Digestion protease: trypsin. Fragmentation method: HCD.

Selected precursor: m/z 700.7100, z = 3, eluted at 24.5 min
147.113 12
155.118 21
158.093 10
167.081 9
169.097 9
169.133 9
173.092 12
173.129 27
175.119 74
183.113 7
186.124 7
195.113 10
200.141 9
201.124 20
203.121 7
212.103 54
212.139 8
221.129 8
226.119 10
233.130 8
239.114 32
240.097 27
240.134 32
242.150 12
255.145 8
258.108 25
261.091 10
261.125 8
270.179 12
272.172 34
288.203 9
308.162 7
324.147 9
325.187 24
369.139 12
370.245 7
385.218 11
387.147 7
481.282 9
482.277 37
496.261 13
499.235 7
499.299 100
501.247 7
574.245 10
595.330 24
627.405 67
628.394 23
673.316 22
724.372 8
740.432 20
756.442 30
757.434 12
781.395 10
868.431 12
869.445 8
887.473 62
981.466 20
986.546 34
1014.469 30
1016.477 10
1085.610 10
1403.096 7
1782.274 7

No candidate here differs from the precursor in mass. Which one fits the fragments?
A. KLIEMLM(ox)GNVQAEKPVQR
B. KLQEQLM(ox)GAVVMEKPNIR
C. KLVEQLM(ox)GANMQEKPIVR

B (KLQEQLM(ox)GAVVMEKPNIR).

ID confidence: probable
Fragment assignments:
| m/z | ion |
|---|---|
| 175.119 | y1 |
| 288.203 | y2 |
| 499.299 | y4 |
| 756.442 | y6 |
| 986.546 | y8 |
| 1085.610 | y9 |
| 370.245 | b3 |
| 740.432 | b6 |
| 887.473 | b7 |
| 158.093 | y1-NH3 |
| 385.218 | y3-NH3 |
| 482.277 | y4-NH3 |
| 481.282 | b4-H2O |
| 869.445 | b7-H2O |
| 212.103 | internal PN |
| 233.130 | internal LM(ox)-CO |
| 240.097 | internal QE-H2O |
| 242.150 | internal LQ |
| 258.108 | internal QE |
| 261.091 | internal ME |
| 261.125 | internal LM(ox) |
| 270.179 | internal AVV |
| 325.187 | internal PNI |